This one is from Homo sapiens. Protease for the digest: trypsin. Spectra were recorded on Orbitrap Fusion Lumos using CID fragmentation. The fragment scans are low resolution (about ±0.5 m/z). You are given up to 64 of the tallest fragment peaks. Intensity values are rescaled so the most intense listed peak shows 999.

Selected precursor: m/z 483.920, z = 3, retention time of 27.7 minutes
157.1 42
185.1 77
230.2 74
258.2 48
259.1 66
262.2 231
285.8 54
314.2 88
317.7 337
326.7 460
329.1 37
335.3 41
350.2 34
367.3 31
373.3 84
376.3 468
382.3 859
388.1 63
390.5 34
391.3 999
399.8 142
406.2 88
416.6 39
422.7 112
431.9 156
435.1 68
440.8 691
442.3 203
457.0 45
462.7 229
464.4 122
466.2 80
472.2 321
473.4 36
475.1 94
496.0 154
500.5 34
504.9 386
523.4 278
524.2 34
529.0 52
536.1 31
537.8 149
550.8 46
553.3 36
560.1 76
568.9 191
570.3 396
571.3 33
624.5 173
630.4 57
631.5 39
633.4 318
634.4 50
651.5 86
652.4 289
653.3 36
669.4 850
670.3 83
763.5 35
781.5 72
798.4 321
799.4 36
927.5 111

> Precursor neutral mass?
1448.738 Da. Working: subtract the proton mass 1.00728 from the m/z, then multiply by 3.

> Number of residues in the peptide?
10 residues long.

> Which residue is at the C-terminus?
Lysine [K].

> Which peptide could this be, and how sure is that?
#1 ALEQQVEEM(ox)K(tmt) - firm

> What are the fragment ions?
ion	m/z
y1+	376.3
y2+	523.4
y2++	262.2
y3+	652.4
y4+	781.5
y5++	440.8
y6++	504.9
y7++	568.9
y8++	633.4
b2+	185.1
b3+	314.2
b4+	442.3
b5+	570.3
b5++	285.8
b6+	669.4
b6++	335.3
b7+	798.4
b7++	399.8
b8+	927.5
b8++	464.4
b9++	537.8
y4-H2O+	763.5
y5-H2O++	431.9
y6-H2O++	496.0
y8-H2O++	624.5
b5-NH3+	553.3
a2+	157.1
y2+ isotope	524.2
b5+ isotope	571.3
y3+ isotope	653.3
b6+ isotope	670.3
b7+ isotope	799.4

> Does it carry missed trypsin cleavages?
No, none.